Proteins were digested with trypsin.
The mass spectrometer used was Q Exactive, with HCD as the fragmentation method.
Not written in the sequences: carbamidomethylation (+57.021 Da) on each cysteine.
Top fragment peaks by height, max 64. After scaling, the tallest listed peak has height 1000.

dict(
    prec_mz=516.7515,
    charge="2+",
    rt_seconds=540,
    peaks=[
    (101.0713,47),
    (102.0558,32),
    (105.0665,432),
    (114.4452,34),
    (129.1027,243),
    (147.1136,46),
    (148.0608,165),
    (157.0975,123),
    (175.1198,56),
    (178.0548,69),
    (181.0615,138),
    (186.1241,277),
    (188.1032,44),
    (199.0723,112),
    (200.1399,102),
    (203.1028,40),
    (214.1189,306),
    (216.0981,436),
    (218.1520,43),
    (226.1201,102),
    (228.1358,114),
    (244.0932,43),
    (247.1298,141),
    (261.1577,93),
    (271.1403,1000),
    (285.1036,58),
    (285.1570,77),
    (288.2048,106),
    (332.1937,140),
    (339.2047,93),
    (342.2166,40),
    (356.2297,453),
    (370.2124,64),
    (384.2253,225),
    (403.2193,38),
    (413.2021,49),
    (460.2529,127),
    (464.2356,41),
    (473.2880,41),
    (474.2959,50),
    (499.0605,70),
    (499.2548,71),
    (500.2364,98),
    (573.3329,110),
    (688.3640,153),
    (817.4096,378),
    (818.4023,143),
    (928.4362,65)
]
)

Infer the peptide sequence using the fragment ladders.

Precursor: m/z 516.7515; charge: 2+; neutral mass: 1031.488 Da.

Beginning at water plus a proton (19.018), read the y ions from the C-terminus:
y1 147.1136: +128.0958 = K
y2 261.1577: +114.0441 = N
y3 332.1937: +71.0360 = A
y4 460.2529: +128.0592 = Q
y5 573.3329: +113.0800 = L/I
y6 688.3640: +115.0311 = D
y7 817.4096: +129.0456 = E
MH+ minus the last y ion: 215.09 = tentatively N + T, or Q + S, order unknown

Result: <215.09>EDLQANK, incomplete where a mass is shown. Mass does not tell L from I, so L stands for either.

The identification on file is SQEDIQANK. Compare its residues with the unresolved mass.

The gap of 215.09 is SQ, calculated 215.091.
The peptide's calculated mass is 1031.488 Da.

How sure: 0.99
Fragment annotation: y(1) +K = 147.1136, y(2) +N = 261.1577, y(3) +A = 332.1937, y(4) +Q = 460.2529, y(5) +I = 573.3329, y(6) +D = 688.3640, y(7) +E = 817.4096, b(2) +SQ = 216.0981, y(1)-H2O = 129.1027, y(8)-NH3 = 928.4362, y(8)-H2O^2 = 464.2356, b(2)-NH3 = 199.0723, a(2) = 188.1032, Imm-Q = 101.0713, Imm-E = 102.0558